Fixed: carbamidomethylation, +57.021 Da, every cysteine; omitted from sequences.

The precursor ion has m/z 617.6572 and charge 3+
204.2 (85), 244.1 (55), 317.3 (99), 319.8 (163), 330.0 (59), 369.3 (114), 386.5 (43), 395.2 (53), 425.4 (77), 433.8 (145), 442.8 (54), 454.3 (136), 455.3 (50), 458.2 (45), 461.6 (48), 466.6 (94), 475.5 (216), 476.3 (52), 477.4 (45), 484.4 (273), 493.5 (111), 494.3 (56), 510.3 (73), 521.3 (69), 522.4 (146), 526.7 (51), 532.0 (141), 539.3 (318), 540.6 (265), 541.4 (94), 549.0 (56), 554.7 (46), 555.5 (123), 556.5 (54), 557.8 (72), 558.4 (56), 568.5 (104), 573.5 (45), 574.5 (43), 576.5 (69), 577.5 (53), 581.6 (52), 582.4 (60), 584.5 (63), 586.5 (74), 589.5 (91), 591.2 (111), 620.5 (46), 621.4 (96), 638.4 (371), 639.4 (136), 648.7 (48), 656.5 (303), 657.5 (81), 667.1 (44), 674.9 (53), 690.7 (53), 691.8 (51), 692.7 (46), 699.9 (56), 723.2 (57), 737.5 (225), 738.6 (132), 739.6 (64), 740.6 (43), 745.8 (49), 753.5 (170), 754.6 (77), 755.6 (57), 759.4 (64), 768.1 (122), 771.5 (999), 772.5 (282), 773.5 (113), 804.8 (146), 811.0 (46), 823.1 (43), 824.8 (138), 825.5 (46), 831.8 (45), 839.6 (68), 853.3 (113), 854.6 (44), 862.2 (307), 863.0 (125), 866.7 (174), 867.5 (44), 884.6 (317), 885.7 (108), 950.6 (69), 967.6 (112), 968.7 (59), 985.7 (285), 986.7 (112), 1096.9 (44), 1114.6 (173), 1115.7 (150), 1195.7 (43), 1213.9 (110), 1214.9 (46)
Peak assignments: 204.2 y2 | 317.3 y3 | 454.3 y4 | 555.5 y5 | 656.5 y6 | 771.5 y7 | 884.6 y8 | 442.8 y8++ | 985.7 y9 | 493.5 y9++ | 1114.6 y10 | 804.8 y15++ | 862.2 y16++ | 244.1 b2 | 539.3 b5 | 638.4 b6 | 319.8 b6++ | 737.5 b7 | 369.3 b7++ | 967.6 b9 | 1195.7 b11 | 768.1 b14++ | 824.8 b15++ | 753.5 y7-H2O | 522.4 b5-NH3 | 621.4 b6-NH3 | 475.5 b9-H2O++ | 532.0 b10-H2O++ | 589.5 b11-H2O++ | 433.8 b8++ or y8-H2O++ | 853.3 b16++ or y16-H2O++ | 866.7 b8 or y8-H2O | 455.3 y4 13C | 556.5 y5 13C | 657.5 y6 13C | 738.6 b7 13C | 754.6 y7-H2O 13C | 772.5 y7 13C | 885.7 y8 13C | 968.7 b9 13C | 986.7 y9 13C | 1115.7 y10 13C
Ranking: {"KDGTHVVETLDTTHIGK": "very strong, 99%"}
Calculated monoisotopic mass: 1849.9534 Da
Mass error: -2.0 ppm
Explained intensity: 64%
Bonds covered: 13 of 16
Order taken from the database: G3-H5, G16-K17

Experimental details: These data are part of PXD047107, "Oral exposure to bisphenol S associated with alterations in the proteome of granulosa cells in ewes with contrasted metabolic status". The sample was obtained from Ovis aries. The sample: strain: Ile-de-France; material: granulosa cells from preovulatory follicles; fraction: gel band 1. The digest was prepared with trypsin. Instrument for these spectra: LTQ Orbitrap Velos. The fragment scans are low resolution (about ±0.5 m/z).